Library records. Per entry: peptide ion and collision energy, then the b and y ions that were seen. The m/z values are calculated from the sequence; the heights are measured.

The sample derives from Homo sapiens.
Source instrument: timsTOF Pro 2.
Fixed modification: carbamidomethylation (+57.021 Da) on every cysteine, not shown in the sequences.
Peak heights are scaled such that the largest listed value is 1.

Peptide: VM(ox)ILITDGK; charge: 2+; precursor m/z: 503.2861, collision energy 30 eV
204.134 0.46 y2
247.111 0.48 b2
319.161 0.28 y3
360.195 0.73 b3
420.209 0.66 y4
473.279 0.44 b4
533.293 0.52 y5
586.363 0.30 b5
646.377 0.54 y6
759.461 1.00 y7
906.496 0.30 y8

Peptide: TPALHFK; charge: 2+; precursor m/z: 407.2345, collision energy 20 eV
294.181 0.84 y2
431.240 0.84 y3
520.288 0.29 b5
544.324 0.68 y4
615.361 0.43 y5
667.356 0.56 b6
712.414 1.00 y6

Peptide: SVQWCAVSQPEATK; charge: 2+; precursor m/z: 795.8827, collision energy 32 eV
248.160 0.46 y2
315.166 0.42 b3
319.198 0.41 y3
448.240 0.44 y4
501.246 0.46 b4
545.293 0.72 y5
661.276 0.55 b5
673.352 0.52 y6
732.313 0.69 b6
760.384 0.69 y7
831.382 0.48 b7
859.452 1.00 y8
918.414 0.52 b8
930.489 0.50 y9
1046.472 0.49 b9
1090.520 0.58 y10
1276.599 0.16 y11

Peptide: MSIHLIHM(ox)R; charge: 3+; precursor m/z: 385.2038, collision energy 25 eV
411.724 0.94 y6++
459.213 0.31 y3
469.223 1.00 b4
490.246 0.46 b8++
511.782 0.71 y8++
572.297 0.74 y4
582.307 0.46 b5
685.381 0.67 y5
822.440 0.19 y6

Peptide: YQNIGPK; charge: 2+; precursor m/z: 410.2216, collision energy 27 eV
244.166 0.39 y2
292.129 0.35 b2
301.187 0.51 y3
406.172 0.50 b3
414.271 0.43 y4
528.314 0.41 y5
656.373 1.00 y6

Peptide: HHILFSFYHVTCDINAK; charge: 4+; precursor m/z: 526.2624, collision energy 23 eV
218.150 0.45 y2
275.125 0.55 b2
332.193 0.12 y3
388.209 0.49 b3
411.195 0.45 y7++
445.277 0.30 y4
501.293 0.39 b4
529.258 0.54 y9++
560.304 0.27 y5
610.790 0.29 y10++
648.362 0.23 b5
684.324 0.38 y11++
720.334 0.18 y6
727.840 0.39 y12++
735.394 0.23 b6
801.375 1.00 y13++
821.382 0.45 y7
829.383 0.63 b13++
882.462 0.26 b7
920.451 0.22 y8
1057.510 0.24 y9
1220.573 0.19 y10
1367.641 0.24 y11

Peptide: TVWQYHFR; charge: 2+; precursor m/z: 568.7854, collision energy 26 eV
201.123 0.62 b2
459.246 0.40 y3
515.261 0.34 b4
622.310 0.45 y4
678.325 0.36 b5
750.368 1.00 y5
815.383 0.22 b6
936.448 0.71 y6
1035.516 0.22 y7

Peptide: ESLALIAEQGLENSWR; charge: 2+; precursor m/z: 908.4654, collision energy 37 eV
330.166 0.34 b3
401.203 0.35 b4
448.230 0.11 y3
514.287 1.00 b5
562.273 0.25 y4
627.371 0.95 b6
691.316 0.78 y5
698.408 0.61 b7
804.400 0.49 y6
827.451 0.67 b8
861.421 0.39 y7
955.509 0.43 b9
989.480 0.75 y8
1012.531 0.35 b10
1118.522 0.44 y9
1125.615 0.26 b11
1189.560 0.24 y10
1254.658 0.33 b12
1302.644 0.23 y11
1599.849 0.38 y14